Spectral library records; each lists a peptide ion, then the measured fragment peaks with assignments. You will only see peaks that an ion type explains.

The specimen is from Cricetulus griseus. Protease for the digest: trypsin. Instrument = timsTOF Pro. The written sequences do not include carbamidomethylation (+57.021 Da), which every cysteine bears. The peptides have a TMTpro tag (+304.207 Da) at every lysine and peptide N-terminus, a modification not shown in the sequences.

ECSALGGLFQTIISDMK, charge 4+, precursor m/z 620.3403
<peaks>
* 120.082;999 "imm F"
* 434.258;68 "b(1)"
* 451.318;126 "y(1)"
* 582.357;52 "y(2)"
* 594.291;97 "b(2)"
* 653.328;70 "a(3)"
* 663.305;138 "b(3)-18"
* 681.319;227 "b(3)"
* 697.385;44 "y(3)"
* 724.359;45 "a(4)"
* 752.350;326 "b(4)"
* 784.419;158 "y(4)"
* 865.425;39 "b(5)"
* 897.507;73 "y(5)"
* 979.479;89 "b(7)"
</peaks>
Probability correct: 0.90

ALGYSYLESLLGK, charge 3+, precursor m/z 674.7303
<peaks>
* 136.077;999 "imm Y"
* 305.214;18 "whole tag"
* 376.254;35 "b(1)"
* 489.336;55 "b(2)"
* 508.341;263 "y(2)"
* 546.355;124 "b(3)"
* 621.422;257 "y(3)"
* 681.428;72 "a(4)"
* 709.419;158 "b(4)"
* 734.500;22 "y(4)"
* 768.453;72 "a(5)"
* 778.440;343 "b(5)-18"
* 796.451;390 "b(5)"
* 821.534;26 "y(5)"
* 931.519;48 "a(6)"
* 932.572;21 "y(6)-18"
* 941.506;53 "b(6)-18"
* 959.513;296 "b(6)"
</peaks>
Probability correct: 0.99